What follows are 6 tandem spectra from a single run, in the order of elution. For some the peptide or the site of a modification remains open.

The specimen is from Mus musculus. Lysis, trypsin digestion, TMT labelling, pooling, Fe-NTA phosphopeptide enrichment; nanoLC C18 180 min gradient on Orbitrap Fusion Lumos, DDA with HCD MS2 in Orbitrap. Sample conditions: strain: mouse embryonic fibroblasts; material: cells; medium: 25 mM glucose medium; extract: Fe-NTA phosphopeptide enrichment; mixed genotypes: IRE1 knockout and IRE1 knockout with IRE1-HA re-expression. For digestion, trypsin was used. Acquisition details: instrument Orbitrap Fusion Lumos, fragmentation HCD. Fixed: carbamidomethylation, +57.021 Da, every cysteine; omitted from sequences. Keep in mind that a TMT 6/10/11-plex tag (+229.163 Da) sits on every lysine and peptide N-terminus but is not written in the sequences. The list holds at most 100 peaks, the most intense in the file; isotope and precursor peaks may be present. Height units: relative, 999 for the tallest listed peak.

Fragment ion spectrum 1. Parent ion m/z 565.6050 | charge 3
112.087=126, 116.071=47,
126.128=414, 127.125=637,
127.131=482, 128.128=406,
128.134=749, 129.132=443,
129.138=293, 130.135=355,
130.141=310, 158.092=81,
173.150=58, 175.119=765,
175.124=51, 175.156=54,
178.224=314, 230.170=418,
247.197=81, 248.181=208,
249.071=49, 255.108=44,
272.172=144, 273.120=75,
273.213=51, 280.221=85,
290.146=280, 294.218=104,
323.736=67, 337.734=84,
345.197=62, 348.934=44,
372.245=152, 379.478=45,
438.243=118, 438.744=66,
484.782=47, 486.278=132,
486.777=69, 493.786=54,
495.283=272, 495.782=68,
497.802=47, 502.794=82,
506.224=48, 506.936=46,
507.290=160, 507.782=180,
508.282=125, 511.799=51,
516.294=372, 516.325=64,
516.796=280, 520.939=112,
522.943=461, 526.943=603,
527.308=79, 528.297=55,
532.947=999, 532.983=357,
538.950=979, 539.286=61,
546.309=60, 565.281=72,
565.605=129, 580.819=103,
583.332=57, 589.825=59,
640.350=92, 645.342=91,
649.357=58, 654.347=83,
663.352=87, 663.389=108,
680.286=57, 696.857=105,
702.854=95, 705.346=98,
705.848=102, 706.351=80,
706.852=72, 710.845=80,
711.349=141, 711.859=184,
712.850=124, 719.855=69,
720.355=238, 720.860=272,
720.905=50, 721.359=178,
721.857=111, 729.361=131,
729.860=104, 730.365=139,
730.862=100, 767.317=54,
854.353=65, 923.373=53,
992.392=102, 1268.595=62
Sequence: KSS[+79.9663]SSSSSEDR (probable)
Modifications: phosphorylation on S3
Calculated monoisotopic mass: 1693.7926 Da
Explained intensity: 46%
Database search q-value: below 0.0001
From protein: Serine/threonine-protein kinase B-raf (Braf, P28028)
Protein's organism: Mus musculus
Fragment assignments:
112.087	imm R-NH3
126.128	tag reporter
127.125	tag reporter
127.131	tag reporter
128.128	tag reporter
128.134	tag reporter
129.132	tag reporter
129.138	tag reporter
130.135	tag reporter
130.141	tag reporter
158.092	y1-NH3
175.119	y1
230.170	whole tag
273.120	y2-NH3
290.146	y2
294.218	b1^2+
337.734	b2^2+
372.245	b3-H3PO4^2+
502.794	b6-H3PO4^2+
506.224	y4
532.947	p-H3PO4^3+
546.309	b7-H3PO4^2+
565.605	p^3+
589.825	b8-H3PO4^2+
654.347	b9-H3PO4^2+
680.286	y6
711.859	b10-H3PO4^2+
767.317	y7
854.353	y8
923.373	y9-H3PO4

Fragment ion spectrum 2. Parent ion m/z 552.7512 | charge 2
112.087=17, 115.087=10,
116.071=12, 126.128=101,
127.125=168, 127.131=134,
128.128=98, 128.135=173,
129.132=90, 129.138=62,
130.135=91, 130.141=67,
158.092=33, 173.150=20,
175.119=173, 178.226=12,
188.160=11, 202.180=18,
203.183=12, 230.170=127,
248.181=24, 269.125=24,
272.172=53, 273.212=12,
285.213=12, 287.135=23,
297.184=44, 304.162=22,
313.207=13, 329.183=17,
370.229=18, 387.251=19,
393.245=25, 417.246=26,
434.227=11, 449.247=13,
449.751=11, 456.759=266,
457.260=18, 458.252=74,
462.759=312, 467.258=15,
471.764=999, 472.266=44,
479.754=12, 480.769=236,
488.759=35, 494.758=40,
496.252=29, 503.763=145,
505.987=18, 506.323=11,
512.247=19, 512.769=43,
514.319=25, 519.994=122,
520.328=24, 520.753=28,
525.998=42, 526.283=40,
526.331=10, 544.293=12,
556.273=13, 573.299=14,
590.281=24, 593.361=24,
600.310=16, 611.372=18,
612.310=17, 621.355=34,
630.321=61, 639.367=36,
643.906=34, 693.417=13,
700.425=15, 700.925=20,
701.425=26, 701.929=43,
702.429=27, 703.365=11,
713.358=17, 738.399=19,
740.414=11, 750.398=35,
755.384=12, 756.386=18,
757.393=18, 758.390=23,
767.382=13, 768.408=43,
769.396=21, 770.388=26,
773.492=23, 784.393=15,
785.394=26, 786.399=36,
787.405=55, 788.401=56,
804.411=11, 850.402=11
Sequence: M[+15.9949]GS[+79.9663]SIER (favoured); alternatively M[+15.9949]GSS[+79.9663]LER (outside chance); alternatively M[+15.9949]GS[+79.9663]SLER (outside chance)
Fragment assignments (best match):
112.087	imm R-NH3
126.128	tag reporter
127.125	tag reporter
127.131	tag reporter
128.128	tag reporter
128.135	tag reporter
129.132	tag reporter
129.138	tag reporter
130.135	tag reporter
130.141	tag reporter
158.092	y1-NH3
175.119	y1
230.170	whole tag
287.135	y2-NH3
304.162	y2
370.229	b2-CH4SO
417.246	y3
434.227	b2
503.763	p-H3PO4^2+
520.753	p-CH4SO^2+
573.299	y5-H3PO4
590.281	b4-H3PO4
630.321	y6-H3PO4
703.365	b5-H3PO4

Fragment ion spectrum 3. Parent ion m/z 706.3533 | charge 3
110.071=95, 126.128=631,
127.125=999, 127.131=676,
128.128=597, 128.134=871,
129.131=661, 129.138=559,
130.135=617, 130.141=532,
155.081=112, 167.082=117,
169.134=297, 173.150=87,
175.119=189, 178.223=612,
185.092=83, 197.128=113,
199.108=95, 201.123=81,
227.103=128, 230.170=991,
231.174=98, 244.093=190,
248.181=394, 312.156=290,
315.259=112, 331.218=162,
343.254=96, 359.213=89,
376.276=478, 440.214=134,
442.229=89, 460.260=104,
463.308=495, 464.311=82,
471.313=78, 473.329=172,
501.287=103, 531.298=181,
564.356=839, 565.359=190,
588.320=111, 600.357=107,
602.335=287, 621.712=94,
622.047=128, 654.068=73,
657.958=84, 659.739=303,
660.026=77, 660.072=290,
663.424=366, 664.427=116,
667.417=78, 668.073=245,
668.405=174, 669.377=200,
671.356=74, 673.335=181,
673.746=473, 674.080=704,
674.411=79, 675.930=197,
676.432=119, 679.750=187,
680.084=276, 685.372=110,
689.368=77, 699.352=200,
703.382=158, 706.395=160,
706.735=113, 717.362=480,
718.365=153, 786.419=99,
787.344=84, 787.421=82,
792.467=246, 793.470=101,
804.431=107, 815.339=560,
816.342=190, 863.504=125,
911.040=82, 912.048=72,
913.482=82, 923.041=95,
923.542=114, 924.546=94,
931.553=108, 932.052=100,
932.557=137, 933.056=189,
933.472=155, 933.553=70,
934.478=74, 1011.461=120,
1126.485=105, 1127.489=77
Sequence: TTS[+79.9663]SEPVDQAEVTSK (uncertain); alternatively TT[+79.9663]SSEPVDQAEVTSK (outside chance); alternatively TTSS[+79.9663]EPVDQAEVTSK (outside chance)
From protein: Pre-mRNA-splicing regulator WTAP (Wtap, Q9ER69)
Protein's organism: Mus musculus
Fragment assignments (best match):
126.128	tag reporter
127.125	tag reporter
127.131	tag reporter
128.128	tag reporter
128.134	tag reporter
129.131	tag reporter
129.138	tag reporter
130.135	tag reporter
130.141	tag reporter
230.170	whole tag
231.174	whole tag M+1
312.156	internal PVD
331.218	b1
376.276	y1
440.214	internal PVDQ
463.308	y2
464.311	y2 M+1
501.287	b3-H3PO4
564.356	y3
565.359	y3 M+1
588.320	b4-H3PO4
663.424	y4
664.427	y4 M+1
717.362	b5-H3PO4
718.365	b5-H3PO4 M+1
787.344	a5
792.467	y5
793.470	y5 M+1
815.339	b5
816.342	b5 M+1
863.504	y6
913.482	b7-H3PO4
1011.461	b7
1126.485	b8
1127.489	b8 M+1

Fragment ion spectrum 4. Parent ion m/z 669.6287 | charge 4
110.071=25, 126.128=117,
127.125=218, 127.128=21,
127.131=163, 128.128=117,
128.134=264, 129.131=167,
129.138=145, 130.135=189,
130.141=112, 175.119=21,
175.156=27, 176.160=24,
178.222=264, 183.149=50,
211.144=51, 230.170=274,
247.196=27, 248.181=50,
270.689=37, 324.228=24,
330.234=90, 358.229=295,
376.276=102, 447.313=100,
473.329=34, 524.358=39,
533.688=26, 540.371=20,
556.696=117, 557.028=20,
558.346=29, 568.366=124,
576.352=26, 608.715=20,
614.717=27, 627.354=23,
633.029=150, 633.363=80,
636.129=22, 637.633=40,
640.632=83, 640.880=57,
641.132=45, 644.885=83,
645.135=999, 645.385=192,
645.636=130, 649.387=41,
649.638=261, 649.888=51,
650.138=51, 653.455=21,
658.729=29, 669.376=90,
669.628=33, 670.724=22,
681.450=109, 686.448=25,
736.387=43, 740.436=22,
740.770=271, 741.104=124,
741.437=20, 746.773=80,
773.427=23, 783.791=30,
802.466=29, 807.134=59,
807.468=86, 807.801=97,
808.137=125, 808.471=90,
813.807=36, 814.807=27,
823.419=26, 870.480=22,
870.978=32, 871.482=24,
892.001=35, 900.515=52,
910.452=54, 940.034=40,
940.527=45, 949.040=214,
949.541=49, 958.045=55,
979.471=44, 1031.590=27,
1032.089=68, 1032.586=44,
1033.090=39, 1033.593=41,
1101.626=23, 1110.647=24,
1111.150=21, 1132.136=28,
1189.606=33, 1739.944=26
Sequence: QPLLPPKRPLS[+79.9663]SSCEAK (probable); alternatively QPLLPPKRPLSS[+79.9663]SCEAK (outside chance)
Modifications: phosphorylation on S11
Calculated monoisotopic mass: 2674.4850 Da
Explained intensity: 58%
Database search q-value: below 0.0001
From protein: Phosphatase and actin regulator 4 (Phactr4, Q501J7)
Protein's organism: Mus musculus
Fragment assignments (best match):
126.128	tag reporter
127.125	tag reporter
127.128	tag reporter
127.131	tag reporter
128.128	tag reporter
128.134	tag reporter
129.131	tag reporter
129.138	tag reporter
130.135	tag reporter
130.141	tag reporter
183.149	internal PL-CO
211.144	internal PL
230.170	whole tag
324.228	internal PLL
330.234	a1
358.229	b1
376.276	y1
447.313	y2
533.688	b10^3+
540.371	a3
558.346	y3-H2O
568.366	b3
576.352	y3
645.135	p-H3PO4^4+
645.385	p-H3PO4^4+ M+1
645.636	p-H3PO4^4+ M+2
653.455	a4
669.628	p^4+
681.450	b4
686.448	b8-NH3^2+
736.387	y4
773.427	y16^3+
823.419	y5
900.515	y12-H3PO4^2+
910.452	y6
949.040	y13-H3PO4^2+
949.541	y13-H3PO4^2+ M+1
979.471	y7-H3PO4
1101.626	b16-H3PO4^2+
1189.606	y9-H3PO4

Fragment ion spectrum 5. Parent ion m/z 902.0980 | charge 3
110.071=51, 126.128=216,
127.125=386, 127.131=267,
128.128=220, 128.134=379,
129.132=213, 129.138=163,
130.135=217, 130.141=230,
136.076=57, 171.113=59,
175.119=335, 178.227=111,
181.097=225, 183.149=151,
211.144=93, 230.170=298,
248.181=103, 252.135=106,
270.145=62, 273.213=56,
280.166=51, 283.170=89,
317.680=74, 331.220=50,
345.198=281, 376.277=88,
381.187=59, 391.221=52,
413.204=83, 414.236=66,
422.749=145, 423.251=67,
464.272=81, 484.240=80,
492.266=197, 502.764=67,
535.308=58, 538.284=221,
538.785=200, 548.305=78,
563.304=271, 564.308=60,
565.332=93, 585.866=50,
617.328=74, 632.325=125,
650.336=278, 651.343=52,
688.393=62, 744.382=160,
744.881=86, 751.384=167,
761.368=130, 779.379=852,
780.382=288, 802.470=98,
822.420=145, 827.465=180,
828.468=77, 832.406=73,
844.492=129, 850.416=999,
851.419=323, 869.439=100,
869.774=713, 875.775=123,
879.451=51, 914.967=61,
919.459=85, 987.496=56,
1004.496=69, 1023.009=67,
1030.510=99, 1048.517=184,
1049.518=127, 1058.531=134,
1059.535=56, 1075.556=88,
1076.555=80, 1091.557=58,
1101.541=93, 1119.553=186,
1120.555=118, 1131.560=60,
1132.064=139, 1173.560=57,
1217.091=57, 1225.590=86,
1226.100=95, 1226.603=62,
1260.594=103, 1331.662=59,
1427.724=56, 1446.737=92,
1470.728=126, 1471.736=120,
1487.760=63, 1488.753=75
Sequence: DFASEAPTAPLSDACPLS[+79.9663]PHRR (secure)
Modifications: phosphorylation on S18
Calculated monoisotopic mass: 2703.2679 Da
Explained intensity: 74%
Fragment assignments:
110.071	imm H
126.128	tag reporter
127.125	tag reporter
127.131	tag reporter
128.128	tag reporter
128.134	tag reporter
129.132	tag reporter
129.138	tag reporter
130.135	tag reporter
130.141	tag reporter
175.119	y1
183.149	internal PL-CO
211.144	internal PL
230.170	whole tag
252.135	internal APT-H2O
270.145	internal APT
283.170	y4^2+
317.680	y5-H3PO4^2+
331.220	y2
345.198	b1
391.221	internal PHR
413.204	internal PLSD
422.749	y7-H3PO4^2+
423.251	y7-H3PO4^2+ M+1
464.272	a2
484.240	internal PLSDA
492.266	b2
502.764	y8-H3PO4^2+
535.308	a3
538.284	y9-H3PO4^2+
538.785	y9-H3PO4^2+ M+1
548.305	y4-NH3
563.304	b3
564.308	b3 M+1
565.332	y4
632.325	b4-H2O
650.336	b4
651.343	b4 M+1
744.382	y13-H3PO4^2+
744.881	y13-H3PO4^2+ M+1
751.384	a5
761.368	b5-H2O
779.379	b5
780.382	b5 M+1
822.420	a6
832.406	b6-H2O
844.492	y7-H3PO4
850.416	b6
851.419	b6 M+1
869.439	p-H3PO4^3+
1030.510	b8-H2O
1048.517	b8
1049.518	b8 M+1
1075.556	y9-H3PO4
1076.555	y9-H3PO4 M+1
1091.557	a9
1101.541	b9-H2O
1119.553	b9
1120.555	b9 M+1
1131.560	y21-H3PO4^2+
1132.064	y21-H3PO4^2+ M+1
1487.760	y13-H3PO4
1488.753	y13-H3PO4 M+1

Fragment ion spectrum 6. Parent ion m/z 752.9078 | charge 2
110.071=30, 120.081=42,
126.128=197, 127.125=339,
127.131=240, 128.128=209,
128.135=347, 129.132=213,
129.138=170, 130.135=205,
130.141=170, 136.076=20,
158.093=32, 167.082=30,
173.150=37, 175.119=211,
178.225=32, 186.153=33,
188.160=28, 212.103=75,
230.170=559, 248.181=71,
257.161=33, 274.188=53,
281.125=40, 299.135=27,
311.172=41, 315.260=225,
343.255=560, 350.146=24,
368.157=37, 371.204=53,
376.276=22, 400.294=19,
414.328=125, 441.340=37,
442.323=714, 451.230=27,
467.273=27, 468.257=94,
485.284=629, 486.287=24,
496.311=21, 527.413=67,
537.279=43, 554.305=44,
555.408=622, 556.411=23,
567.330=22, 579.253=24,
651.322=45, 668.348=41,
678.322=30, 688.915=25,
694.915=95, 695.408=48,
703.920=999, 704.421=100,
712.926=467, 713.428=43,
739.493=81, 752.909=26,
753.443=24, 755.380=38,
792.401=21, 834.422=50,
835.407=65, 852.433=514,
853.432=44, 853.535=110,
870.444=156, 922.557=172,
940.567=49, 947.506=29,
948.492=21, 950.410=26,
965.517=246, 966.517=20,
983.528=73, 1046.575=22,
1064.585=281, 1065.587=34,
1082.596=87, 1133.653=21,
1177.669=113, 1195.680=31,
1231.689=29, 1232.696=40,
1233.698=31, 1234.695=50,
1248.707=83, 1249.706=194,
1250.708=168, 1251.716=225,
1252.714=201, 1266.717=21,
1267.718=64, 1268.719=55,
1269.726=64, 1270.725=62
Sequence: LVLPSNS[+79.9663]PNVR (secure)
Modifications: phosphorylation on S7
Calculated monoisotopic mass: 1503.8013 Da
Explained intensity: 73%
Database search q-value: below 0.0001
From protein: Centromere protein C (Cenpc, P49452)
Protein's organism: Mus musculus
Fragment assignments:
126.128	tag reporter
127.125	tag reporter
127.131	tag reporter
128.128	tag reporter
128.135	tag reporter
129.132	tag reporter
129.138	tag reporter
130.135	tag reporter
130.141	tag reporter
158.093	y1-NH3
175.119	y1
212.103	internal PN
230.170	whole tag
257.161	y2-NH3
274.188	y2
281.125	internal PSN-H2O
299.135	internal PSN
311.172	internal PNV
315.260	a1
343.255	b1
371.204	y3-NH3
414.328	a2
442.323	b2
467.273	y4-H2O
468.257	y4-NH3
485.284	y4
486.287	y4 M+1
527.413	a3
554.305	y5-H3PO4
555.408	b3
556.411	b3 M+1
668.348	y6-H3PO4
703.920	p-H3PO4^2+
704.421	p-H3PO4^2+ M+1
739.493	b5
752.909	p^2+
755.380	y7-H3PO4
852.433	y8-H3PO4
853.432	y8-H3PO4 M+1
853.535	b6
922.557	b7-H3PO4
950.410	y8
965.517	y9-H3PO4
966.517	y9-H3PO4 M+1
1064.585	y10-H3PO4
1065.587	y10-H3PO4 M+1
1133.653	b9-H3PO4